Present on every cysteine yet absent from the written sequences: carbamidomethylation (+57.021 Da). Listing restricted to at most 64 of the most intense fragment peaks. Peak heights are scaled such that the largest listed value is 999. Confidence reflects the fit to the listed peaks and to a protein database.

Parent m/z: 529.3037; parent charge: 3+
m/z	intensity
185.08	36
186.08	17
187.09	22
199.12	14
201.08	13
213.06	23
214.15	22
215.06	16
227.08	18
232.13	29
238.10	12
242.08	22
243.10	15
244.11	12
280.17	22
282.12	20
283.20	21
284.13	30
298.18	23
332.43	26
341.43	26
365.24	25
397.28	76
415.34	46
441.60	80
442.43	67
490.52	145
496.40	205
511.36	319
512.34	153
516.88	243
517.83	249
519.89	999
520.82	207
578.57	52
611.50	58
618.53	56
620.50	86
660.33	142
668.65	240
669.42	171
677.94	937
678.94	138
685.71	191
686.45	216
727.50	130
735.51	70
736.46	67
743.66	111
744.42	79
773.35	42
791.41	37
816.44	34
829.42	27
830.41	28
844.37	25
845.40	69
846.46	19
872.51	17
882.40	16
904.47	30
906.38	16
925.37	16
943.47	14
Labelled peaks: 298.18 = y2 +FK(+4.03), 620.50 = y10^2+, 677.94 = y11^2+ +D, 496.40 = y12^3+ +K(+4.03), 232.13 = b2 +VK(+4.03), 791.41 = b7, 904.47 = b8 +L, 280.17 = y2-H2O, 686.45 = b6-H2O, 773.35 = b7-H2O
Leading candidate: VK(+4.03)DDIESLHDK(+4.03)FK(+4.03)
Confidence: 0.99
Alternatives: none in contention
Modified residues: a SILAC label on K2, a SILAC label on K11 and a SILAC label on K13
Mass error: -0.5 ppm
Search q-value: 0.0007
From protein: Cytoplasmic dynein 1 heavy chain 1 (DYNC1H1, Q14204)
Location: 612-624
Taxon: Homo sapiens
Precursor neutral mass: 1584.889 Da

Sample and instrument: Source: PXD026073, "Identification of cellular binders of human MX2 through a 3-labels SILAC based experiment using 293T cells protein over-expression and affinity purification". The sample analysed here came from Homo sapiens. Proteins were cut into peptides with trypsin. MS used: LTQ Orbitrap Velos. Fragments were measured at unit resolution, so match them within 0.5 m/z.